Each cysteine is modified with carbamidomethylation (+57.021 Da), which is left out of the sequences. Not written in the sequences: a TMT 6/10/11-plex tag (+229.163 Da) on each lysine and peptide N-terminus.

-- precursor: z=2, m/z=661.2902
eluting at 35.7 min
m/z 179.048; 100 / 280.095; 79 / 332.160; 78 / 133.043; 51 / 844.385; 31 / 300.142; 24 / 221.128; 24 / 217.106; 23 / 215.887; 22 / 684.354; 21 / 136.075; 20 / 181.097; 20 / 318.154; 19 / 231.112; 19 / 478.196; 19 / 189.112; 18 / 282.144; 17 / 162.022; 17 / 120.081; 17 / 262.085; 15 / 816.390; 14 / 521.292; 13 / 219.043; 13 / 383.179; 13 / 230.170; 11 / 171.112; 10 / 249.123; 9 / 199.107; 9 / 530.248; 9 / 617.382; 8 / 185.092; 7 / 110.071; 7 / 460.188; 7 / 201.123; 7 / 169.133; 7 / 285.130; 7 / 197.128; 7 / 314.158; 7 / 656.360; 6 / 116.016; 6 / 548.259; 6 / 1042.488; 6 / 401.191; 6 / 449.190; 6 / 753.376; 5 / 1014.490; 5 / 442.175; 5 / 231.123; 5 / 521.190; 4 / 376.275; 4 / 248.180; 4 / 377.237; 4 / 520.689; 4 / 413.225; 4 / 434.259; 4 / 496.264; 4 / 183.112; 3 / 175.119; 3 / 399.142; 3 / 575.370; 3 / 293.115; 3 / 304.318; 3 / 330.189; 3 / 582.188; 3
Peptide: FGSYCPTTC, very strong
Modifications: only the fixed ones | Elemental formula: C54[13C]4H85N12[15N]O18S2 | Calculated mass: 1320.5681 Da | Mass error: -1.7 ppm | Matched intensity: 46% | Protein match: Fibrinogen gamma chain (FGG, P02679) | Position in protein: 41-49 | Organism: Homo sapiens | Termini: one end was not made by the enzyme | Residues the ladder does not order: P6-T7
Interpreted peaks:
immonium F: 120.081
immonium C(cam): 133.043
immonium Y: 136.075
y1: 179.048
cleaved tag: 230.170
y2-H2O: 262.085
y2: 280.095
b1: 377.237
b2: 434.259
y4-H2O: 460.188
y4: 478.196
b3: 521.292
a4: 656.360
b4: 684.354
a5: 816.390
b5: 844.385
a7: 1014.490
b7: 1042.488

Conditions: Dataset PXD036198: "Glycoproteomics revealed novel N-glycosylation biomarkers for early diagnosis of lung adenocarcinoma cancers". This one is from Homo sapiens. Plasma digested with trypsin, TMT 10plex labelled, high-pH fractionated, HILIC N-glycopeptide enrichment, PNGase F deglycosylation, C18 desalting; nanoLC-MS/MS on Q Exactive HF-X, data-dependent HCD top 20. Conditions of this sample: material: blood plasma; extract: HILIC-enriched N-glycopeptides, deglycosylated with PNGase F; mixed groups: stage I lung adenocarcinoma and healthy controls. Proteins were subjected to digestion with trypsin. The data were collected using HCD fragmentation.